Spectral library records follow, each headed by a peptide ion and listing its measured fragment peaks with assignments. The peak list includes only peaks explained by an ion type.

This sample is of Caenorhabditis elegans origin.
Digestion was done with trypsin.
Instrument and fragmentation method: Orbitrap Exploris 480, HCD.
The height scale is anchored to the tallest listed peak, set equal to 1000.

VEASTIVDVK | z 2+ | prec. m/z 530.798
129.102:400 (y1-H2O)
130.086:131 (y1-NH3)
147.112:337 (y1)
201.122:1000 (a2)
229.117:826 (b2)
246.179:212 (y2)
300.153:99 (b3)
361.207:198 (y3)
460.275:258 (y4)
573.358:99 (y5)
601.319:46 (b6)
674.404:114 (y6)
761.432:321 (y7)
832.473:923 (y8)
961.509:293 (y9)
Reliability: 0.99

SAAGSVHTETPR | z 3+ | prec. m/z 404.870
131.081:1000 (a2)
143.081:64 (internal AA)
159.076:373 (b2)
175.118:73 (y1)
216.097:71 (internal AGS)
361.681:155 (y6-H2O++)
370.686:208 (y6++)
483.241:69 (y9-H2O++)
492.246:221 (y9++)
502.259:94 (y4)
518.759:131 (y10-H2O++)
527.766:417 (y10++)
563.284:50 (y11++)
603.312:306 (y5)
Reliability: 0.99